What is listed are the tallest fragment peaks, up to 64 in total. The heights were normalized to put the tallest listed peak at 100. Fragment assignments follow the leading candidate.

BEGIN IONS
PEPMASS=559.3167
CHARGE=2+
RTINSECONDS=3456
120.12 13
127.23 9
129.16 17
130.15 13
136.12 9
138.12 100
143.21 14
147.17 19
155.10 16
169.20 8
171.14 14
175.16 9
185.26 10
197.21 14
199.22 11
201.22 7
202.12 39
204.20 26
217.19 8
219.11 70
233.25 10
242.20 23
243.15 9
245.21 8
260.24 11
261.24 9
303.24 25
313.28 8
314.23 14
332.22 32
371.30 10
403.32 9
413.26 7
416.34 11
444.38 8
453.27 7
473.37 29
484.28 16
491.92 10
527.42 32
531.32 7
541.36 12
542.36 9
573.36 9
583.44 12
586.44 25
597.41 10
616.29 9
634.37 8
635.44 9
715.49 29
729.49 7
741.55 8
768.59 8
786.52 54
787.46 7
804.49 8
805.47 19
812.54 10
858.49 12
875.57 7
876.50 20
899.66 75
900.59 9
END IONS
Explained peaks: 129.16 [y1-H2O], 147.17 [y1], 201.22 [b2-H2O], 204.20 [y2], 219.11 [b2], 303.24 [y3], 314.23 [b3-H2O], 332.22 [b3], 403.32 [b4], 416.34 [y4], 473.37 [y5], 586.44 [y6], 715.49 [y7], 768.59 [y8-H2O], 786.52 [y8], 899.66 [y9], 900.59 [y9 13C]
Best candidate: AM[+15.9949]LAEIGLVGK
Assignment confidence: 0.50
Competing matches: AM[+15.9949]LAELGLVGK, 0.50
I/L variants: identical fragment masses.

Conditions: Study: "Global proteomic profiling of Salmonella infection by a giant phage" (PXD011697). Sample conditions: organism: Salmonella enterica serovar Typhimurium; material: cells; medium: M9CA medium with glucose. The protease used was trypsin. MS/MS acquired on Orbitrap Fusion Lumos. MS2 resolution: low (0.5 m/z tolerance).